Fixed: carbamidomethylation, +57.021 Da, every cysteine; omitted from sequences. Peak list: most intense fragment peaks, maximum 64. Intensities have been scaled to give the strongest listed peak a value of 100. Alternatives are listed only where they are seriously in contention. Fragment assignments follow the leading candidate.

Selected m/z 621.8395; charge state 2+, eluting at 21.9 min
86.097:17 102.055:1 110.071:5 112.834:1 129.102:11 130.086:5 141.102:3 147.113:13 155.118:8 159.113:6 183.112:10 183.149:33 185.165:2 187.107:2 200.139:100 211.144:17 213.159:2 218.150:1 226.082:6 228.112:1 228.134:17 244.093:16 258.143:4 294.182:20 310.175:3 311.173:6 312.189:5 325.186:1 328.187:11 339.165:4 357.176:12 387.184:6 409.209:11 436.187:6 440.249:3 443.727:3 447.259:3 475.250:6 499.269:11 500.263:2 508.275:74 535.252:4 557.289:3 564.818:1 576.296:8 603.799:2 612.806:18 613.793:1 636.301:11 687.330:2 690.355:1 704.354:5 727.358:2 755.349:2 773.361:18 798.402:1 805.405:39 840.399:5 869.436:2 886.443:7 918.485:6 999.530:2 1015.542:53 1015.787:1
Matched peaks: y1 (147.113), y2 (218.150), y5 (475.250), y6 (576.296), y7 (704.354), y8 (805.405), y9 (918.485), y10 (1015.542), y10^2 (508.275), y11^2 (564.818), b2 (228.134), b3 (325.186), y1-H2O (129.102), y1-NH3 (130.086), y7-NH3 (687.330), y10-H2O^2 (499.269), a2 (200.139), internal IP-CO (183.149), internal IP (211.144), internal PIT-H2O (294.182), internal PIT (312.189), internal PITQ (440.249), imm L/I (86.097), imm E (102.055)
Possible peptides:
  NIPITQTGEAAK (prob. 0.99)
Elemental formula: C53H91N15O19 | Precursor error: +2.3 ppm | Explained intensity: 68% | Taxon: Psylliodes chrysocephalus | Measured neutral mass: 1241.664 Da | Order taken from the database: G8-A10

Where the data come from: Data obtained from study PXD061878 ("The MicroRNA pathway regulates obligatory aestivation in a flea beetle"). Sample organism: Psylliodes chrysocephalus. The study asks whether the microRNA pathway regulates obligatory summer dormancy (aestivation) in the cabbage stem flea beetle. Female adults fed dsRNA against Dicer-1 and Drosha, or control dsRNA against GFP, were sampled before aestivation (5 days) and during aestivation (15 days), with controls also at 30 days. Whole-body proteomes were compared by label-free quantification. The digest was prepared with trypsin. For these measurements the instrument was Q Exactive and fragmentation was done by HCD.